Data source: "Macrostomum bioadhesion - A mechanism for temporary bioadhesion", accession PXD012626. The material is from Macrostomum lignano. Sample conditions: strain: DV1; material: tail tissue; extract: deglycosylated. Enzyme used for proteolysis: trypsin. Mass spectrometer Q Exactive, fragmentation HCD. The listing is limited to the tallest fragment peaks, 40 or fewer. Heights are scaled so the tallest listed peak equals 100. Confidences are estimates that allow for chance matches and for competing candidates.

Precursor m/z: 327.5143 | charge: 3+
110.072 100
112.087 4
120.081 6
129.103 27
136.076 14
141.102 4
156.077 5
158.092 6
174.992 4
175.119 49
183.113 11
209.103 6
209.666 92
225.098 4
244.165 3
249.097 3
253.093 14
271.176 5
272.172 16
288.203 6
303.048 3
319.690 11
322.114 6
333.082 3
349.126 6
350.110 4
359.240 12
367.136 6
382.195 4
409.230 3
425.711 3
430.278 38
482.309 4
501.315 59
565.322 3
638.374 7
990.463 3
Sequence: LNDHAAAIR - 99%
PTMs: none; Molecular formula: C41H69N15O13; Monoisotopic mass: 979.5199 Da; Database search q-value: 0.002; Observed mass: 979.521 Da
Fragment annotation:
175.12: y(1)
288.20: y(2)
359.24: y(3)
430.28: y(4)
501.32: y(5)
638.37: y(6)
319.69: y(6) 2+
158.09: y(1)-NH3
271.18: y(2)-NH3
425.71: y(8)-NH3 2+
209.10: int HA
225.10: int DH-CO
253.09: int DH
367.14: int NDH
110.07: immonium H
112.09: immonium R-NH3